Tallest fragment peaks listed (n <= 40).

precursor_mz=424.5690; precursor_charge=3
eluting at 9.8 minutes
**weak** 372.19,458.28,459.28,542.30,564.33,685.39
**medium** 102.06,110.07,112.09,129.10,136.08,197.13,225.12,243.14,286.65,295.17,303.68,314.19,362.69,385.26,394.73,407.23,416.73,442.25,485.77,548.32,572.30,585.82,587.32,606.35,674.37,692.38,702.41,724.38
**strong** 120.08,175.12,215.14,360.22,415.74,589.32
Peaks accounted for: y1 at 175.12, y3 at 385.26, y4 at 548.32, y5 at 685.39, b4 at 458.28, b5 at 587.32, b6 at 724.38, b6 2+ at 362.69, E immonium at 102.06, H immonium at 110.07, R-NH3 immonium at 112.09, Y immonium at 136.08
Possible sequences: {"RTSIEHYPIR": 0.99}
Mods: none
Monoisotopic mass: 1270.6782 Da
Intensity explained: 28%
Backbone bonds with an ion: 5 of 9
Observed mass: 1270.685 Da

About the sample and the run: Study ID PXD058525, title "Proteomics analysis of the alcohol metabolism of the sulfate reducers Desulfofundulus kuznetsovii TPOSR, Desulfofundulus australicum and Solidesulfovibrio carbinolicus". The proteins underwent trypsin digestion. Which instrument and fragmentation? Orbitrap Exploris 480 and HCD.